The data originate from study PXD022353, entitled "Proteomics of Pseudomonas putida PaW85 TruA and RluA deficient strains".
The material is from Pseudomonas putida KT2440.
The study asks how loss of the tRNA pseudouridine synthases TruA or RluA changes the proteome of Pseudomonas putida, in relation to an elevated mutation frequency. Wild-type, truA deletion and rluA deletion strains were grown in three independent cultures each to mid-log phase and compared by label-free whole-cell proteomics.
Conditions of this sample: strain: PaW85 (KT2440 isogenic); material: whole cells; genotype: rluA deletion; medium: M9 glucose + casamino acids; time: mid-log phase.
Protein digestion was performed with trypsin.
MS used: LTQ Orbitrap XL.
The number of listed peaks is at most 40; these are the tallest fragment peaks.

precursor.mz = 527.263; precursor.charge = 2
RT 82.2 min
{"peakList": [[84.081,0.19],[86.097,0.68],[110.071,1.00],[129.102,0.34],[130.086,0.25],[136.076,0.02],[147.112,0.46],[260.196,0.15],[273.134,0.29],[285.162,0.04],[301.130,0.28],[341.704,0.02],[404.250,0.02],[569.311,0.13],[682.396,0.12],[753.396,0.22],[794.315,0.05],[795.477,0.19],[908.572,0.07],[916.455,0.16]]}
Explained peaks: {"y1": 147.112, "y2": 260.196, "y4": 404.250, "y7": 753.396, "y8": 916.455, "b2": 301.130, "b7": 794.315, "y1-H2O": 129.102, "y1-NH3": 130.086, "a2": 273.134, "immonium K-NH3": 84.081, "immonium L/I": 86.097, "immonium H": 110.071, "immonium Y": 136.076}
Leading candidate: HYFMASGIK
Match confidence: 0.99
Mods: none; Molecular formula: C49H72N12O12S; Intensity explained: 88%; Backbone bonds with an ion: 5 of 8; Source protein: ferroxidase (PP_4856, Q88DG9); Protein's organism: Pseudomonas putida; Observed mass: 1052.511 Da; Residues the ladder does not order: F3-A5, S6-G7